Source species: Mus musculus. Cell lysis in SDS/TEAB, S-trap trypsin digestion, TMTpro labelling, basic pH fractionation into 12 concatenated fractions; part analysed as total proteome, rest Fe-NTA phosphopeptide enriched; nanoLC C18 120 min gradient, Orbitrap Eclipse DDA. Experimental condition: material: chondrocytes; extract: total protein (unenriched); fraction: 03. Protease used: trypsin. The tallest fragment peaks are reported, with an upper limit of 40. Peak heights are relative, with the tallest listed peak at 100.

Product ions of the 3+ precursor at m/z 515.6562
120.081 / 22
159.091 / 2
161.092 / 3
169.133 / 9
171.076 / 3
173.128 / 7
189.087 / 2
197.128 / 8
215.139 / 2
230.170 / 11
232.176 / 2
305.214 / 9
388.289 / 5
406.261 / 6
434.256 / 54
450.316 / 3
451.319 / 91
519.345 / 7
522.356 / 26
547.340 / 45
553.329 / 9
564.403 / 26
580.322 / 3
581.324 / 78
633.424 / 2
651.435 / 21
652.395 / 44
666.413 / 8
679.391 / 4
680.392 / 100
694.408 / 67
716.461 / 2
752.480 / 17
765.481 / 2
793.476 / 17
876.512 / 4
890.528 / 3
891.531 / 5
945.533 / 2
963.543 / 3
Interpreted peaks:
mz,ion
451.319,y1
564.403,y2
651.435,y3
752.480,y4
434.256,b1
581.324,b2
680.392,b3
793.476,b4
633.424,y3-H2O
876.512,b5-H2O
963.543,b6-H2O
406.261,a1
553.329,a2
652.395,a3
765.481,a4
161.092,TS-CO internal
171.076,TS-H2O internal
189.087,TS internal
197.128,IT-H2O internal
215.139,IT internal
120.081,imm. F
305.214,tag ion
Call: [TMTpro]-EFVITSLK[TMTpro] (0.99)
Modifications: a TMTpro tag on the N-terminus and a TMTpro tag on K8
Calculated monoisotopic mass: 1543.9471 Da
Intensity explained: 71%
Bond coverage: 7 of 7
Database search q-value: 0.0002
Precursor neutral mass: 1543.947 Da
Order not fixed by the main ion series: none